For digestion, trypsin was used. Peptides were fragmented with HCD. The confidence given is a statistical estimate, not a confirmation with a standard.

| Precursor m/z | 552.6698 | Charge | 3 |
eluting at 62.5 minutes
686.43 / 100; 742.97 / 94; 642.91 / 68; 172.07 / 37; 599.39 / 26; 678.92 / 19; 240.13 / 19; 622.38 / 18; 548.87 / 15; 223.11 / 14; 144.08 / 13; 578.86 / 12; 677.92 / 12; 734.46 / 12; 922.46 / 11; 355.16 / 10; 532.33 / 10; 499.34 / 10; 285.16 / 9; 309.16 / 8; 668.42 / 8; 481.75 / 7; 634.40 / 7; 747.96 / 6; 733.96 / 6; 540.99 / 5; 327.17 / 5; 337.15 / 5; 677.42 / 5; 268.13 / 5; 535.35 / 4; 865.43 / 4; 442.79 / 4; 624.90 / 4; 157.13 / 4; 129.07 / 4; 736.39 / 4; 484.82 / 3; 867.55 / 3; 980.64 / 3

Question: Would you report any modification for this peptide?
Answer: Yes, it has carbamylation on the N-terminus.

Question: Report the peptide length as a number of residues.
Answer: 14 amino acid residues.

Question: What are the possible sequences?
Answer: (carb)-QLSSTVLLQRLRAK 0.99

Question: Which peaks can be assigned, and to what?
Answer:
442.79	y7 2+
499.34	y8 2+
548.87	y9 2+
599.39	y10 2+
642.91	y11 2+
686.43	y12 2+
742.97	y13 2+
172.07	b1
285.16	b2
867.55	y7-NH3
980.64	y8-NH3
634.40	y11-NH3 2+
677.42	y12-H2O 2+
677.92	y12-NH3 2+
733.96	y13-H2O 2+
734.46	y13-NH3 2+
268.13	b2-NH3
355.16	b3-NH3
144.08	a1

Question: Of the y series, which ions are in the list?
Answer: y7, y8, y9, y10, y11, y12 and y13.